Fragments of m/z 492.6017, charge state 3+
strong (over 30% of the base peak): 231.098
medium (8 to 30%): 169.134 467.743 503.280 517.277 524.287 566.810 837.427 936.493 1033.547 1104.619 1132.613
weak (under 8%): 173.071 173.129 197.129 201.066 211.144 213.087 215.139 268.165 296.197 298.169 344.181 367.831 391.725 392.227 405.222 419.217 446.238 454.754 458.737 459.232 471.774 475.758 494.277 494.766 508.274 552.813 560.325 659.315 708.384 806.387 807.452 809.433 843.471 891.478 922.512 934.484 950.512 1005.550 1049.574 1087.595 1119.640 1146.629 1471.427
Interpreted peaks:
| m/z | ion |
|---|---|
| 231.098 | y2 +PD |
| 344.181 | y3 +L |
| 708.384 | b5 |
| 837.427 | b6 +E |
| 419.217 | b6^2 |
| 934.484 | b7 +P |
| 467.743 | b7^2 |
| 1033.547 | b8 +V |
| 517.277 | b8^2 |
| 1132.613 | b9 +V |
| 566.810 | b9^2 |
| 213.087 | y2-H2O |
| 458.737 | b7-H2O^2 |
| 459.232 | b7-NH3^2 |
| 508.274 | b8-H2O^2 |
| 809.433 | a6 |
| 1005.550 | a8 |
| 1104.619 | a9 |
| 169.134 | internal PV-CO |
| 197.129 | internal PV |
| 211.144 | internal LP |
| 296.197 | internal PVV |
Candidates, best first:
- KFRFEEPVVLPD 0.99
Monoisotopic mass: 1474.7820 Da; Precursor mass error: +0.8 ppm; Cleavages seen: 6 of 11; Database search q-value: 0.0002; From protein: Neurogenic locus notch homolog protein 1 (Notch1, Q01705); Species: Mus musculus; Order not fixed by the main ion series: K1-E5, P11-D12

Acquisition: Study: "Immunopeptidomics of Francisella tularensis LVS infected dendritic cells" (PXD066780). The study identifies MHC class II peptides from Francisella tularensis presented by mouse bone marrow-derived dendritic cells infected with the LVS strain or its dsbA deletion mutant, with lipopolysaccharide-stimulated uninfected cells as controls. It also compares the proteomes of in vitro cultured LVS and LVS dsbA mutant bacteria by label-free quantitation. Which protease was used? None; the peptides were measured undigested. These spectra were measured on Q Exactive.